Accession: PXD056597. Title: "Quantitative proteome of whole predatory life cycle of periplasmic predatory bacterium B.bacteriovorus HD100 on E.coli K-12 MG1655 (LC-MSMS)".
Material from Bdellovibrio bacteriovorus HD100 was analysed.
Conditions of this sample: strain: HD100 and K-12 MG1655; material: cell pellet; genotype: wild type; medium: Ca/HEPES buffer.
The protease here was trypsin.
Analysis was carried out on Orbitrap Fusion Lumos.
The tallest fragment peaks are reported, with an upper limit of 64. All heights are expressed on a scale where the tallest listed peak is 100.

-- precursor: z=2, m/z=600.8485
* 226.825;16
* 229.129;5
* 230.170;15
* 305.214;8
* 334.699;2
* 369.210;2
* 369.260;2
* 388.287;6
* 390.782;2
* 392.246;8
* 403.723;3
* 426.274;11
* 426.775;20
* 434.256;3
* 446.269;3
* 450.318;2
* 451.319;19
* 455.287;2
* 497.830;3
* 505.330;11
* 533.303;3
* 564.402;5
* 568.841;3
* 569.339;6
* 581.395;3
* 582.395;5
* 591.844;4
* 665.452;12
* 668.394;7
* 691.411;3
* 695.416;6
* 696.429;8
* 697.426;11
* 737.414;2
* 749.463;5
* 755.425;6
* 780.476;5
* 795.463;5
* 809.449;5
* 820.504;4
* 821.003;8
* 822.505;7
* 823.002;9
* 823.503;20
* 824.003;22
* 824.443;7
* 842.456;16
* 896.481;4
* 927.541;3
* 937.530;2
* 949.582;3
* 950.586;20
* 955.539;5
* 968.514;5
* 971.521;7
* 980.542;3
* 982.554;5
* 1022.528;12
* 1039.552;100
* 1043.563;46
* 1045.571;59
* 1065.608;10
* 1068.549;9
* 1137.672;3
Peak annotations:
m/z 446.269: y4
m/z 533.303: y5 +S
m/z 809.449: y7 +IY
m/z 392.246: b1 +(tmtpro)-S
m/z 505.330: b2 +I
m/z 668.394: b3 +Y
m/z 755.425: b4 +S
m/z 842.456: b5 +S
m/z 955.539: b6 +L
m/z 229.129: y2-NH3
m/z 737.414: b4-H2O
m/z 824.443: b5-H2O
m/z 937.530: b6-H2O
m/z 927.541: a6
m/z 591.844: p-H2O++
m/z 305.214: tag ion
Likeliest peptide: (tmtpro)-SIYSSLAR (0.90)
Modified residues: a TMTpro tag on the N-terminus
Precursor error: -0.9 ppm
Explained intensity: 15%
Backbone bonds with an ion: 6 of 7
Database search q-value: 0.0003
Protein match: Uncharacterized protein (Bd1593, Q6MMN3)
Location: 48-55
Organism: Bdellovibrio bacteriovorus
Measured neutral mass: 1199.682 Da
Residues the ladder does not order: A7-R8